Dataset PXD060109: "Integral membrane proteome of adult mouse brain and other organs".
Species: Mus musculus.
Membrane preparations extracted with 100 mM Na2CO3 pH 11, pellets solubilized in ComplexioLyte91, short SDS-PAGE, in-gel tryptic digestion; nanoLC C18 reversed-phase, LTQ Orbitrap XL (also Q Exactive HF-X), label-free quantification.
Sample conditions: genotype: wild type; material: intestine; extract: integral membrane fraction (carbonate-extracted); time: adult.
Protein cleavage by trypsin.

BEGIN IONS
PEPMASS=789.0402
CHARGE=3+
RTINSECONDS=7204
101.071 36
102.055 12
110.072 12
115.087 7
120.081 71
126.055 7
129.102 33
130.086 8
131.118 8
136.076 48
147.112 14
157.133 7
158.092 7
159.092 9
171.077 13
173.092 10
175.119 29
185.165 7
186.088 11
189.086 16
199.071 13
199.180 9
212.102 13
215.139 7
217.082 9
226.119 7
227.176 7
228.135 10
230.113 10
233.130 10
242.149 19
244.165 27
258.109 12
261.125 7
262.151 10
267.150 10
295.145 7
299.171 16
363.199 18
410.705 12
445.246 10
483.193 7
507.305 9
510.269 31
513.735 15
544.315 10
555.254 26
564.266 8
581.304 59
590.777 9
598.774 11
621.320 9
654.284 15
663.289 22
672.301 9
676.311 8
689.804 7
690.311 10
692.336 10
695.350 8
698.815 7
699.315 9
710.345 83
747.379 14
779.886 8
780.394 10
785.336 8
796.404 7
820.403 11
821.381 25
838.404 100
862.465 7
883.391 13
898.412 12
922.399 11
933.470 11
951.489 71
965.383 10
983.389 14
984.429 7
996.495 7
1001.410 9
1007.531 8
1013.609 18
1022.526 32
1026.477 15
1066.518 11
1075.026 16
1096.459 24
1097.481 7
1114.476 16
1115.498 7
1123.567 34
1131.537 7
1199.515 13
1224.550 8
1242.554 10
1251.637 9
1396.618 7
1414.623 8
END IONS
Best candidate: ESPYDH(+57.02)QSLQTALQEAFTSR
Assignment confidence: 65%
Competing matches: ESPYD(+57.02)HQSLQTALQEAFTSR, 10%
Same sequence; the site is what is uncertain.
Neutral mass: 2364.099 Da
Peak labels, taking the likeliest candidate: 101.071 immonium Q, 102.055 a1, 110.072 immonium H, 120.081 immonium F, 136.076 immonium Y, 158.092 y1-NH3, 173.092 TA internal, 175.119 y1, 189.086 a2, 199.071 b2-H2O, 212.102 QT-H2O internal, 217.082 b2, 230.113 QT internal, 233.130 PY-CO internal, 242.149 LQ internal, 258.109 QE internal, 261.125 PY internal, 262.151 y2, 363.199 y3, 410.705 y7-H2O++, 510.269 y4, 581.304 y5, 663.289 b11-H2O++, 672.301 b11++, 692.336 y6-H2O, 698.815 b12-H2O++, 699.315 b12-H2O++ isotope, 710.345 y6, 820.403 y7-H2O, 821.381 y7-NH3, 838.404 y7, 933.470 y8-H2O, 951.489 y8, 983.389 b8-H2O, 1001.410 b8, 1022.526 y9, 1026.477 y17++, 1066.518 y18-NH3++, 1075.026 y18++, 1096.459 b9-H2O, 1114.476 b9, 1123.567 y10, 1242.554 b10, 1251.637 y11, 1396.618 b12-H2O, 1414.623 b12